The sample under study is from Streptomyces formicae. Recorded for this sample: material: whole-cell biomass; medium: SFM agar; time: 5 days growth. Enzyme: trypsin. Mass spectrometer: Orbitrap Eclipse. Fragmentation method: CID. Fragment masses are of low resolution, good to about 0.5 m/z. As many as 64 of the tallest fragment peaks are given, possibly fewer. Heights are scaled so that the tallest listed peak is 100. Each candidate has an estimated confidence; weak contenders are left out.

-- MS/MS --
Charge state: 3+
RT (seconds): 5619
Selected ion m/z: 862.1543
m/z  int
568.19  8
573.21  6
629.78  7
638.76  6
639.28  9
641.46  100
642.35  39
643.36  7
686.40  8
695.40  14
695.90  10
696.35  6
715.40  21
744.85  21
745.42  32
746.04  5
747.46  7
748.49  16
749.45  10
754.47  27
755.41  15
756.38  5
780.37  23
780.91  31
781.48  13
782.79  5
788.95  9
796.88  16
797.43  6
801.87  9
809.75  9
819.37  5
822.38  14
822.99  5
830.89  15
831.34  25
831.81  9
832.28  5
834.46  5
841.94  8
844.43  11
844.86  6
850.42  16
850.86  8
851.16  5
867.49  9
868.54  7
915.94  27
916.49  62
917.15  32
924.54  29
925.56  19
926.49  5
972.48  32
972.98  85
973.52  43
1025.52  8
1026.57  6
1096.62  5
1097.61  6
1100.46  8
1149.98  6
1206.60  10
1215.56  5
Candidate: (tmtpro)-VTATAPGC(cam)DVLVATGILPAAAGVR
Conf.: fairly high, 90%
Modified residues: a TMTpro tag on the N-terminus and carbamidomethylation on C8
Theoretical neutral mass: 2583.4379 Da
Mass error: +1.2 ppm
Intensity explained: 50%
Bond coverage: 8 of 23
Protein match: Putative glycosyltransferase (KY5_7970, A0A291QN45)
Position in protein: 89-112
Taxon: Streptomyces formicae
Observed mass: 2583.441 Da
Identified fragments: {"y7": 641.46, "y7 iso1": 642.35, "b12^2": 744.85, "b5": 748.49, "b5 iso1": 749.45, "y8": 754.47, "y8 iso1": 755.41, "b13^2": 780.91, "b14^2": 831.34, "y17^2": 841.94, "y9": 867.49, "b16^2": 916.49, "y10": 924.54, "y10 iso1": 925.56, "b17^2": 972.98, "y11": 1025.52, "y11 iso1": 1026.57, "y12": 1096.62}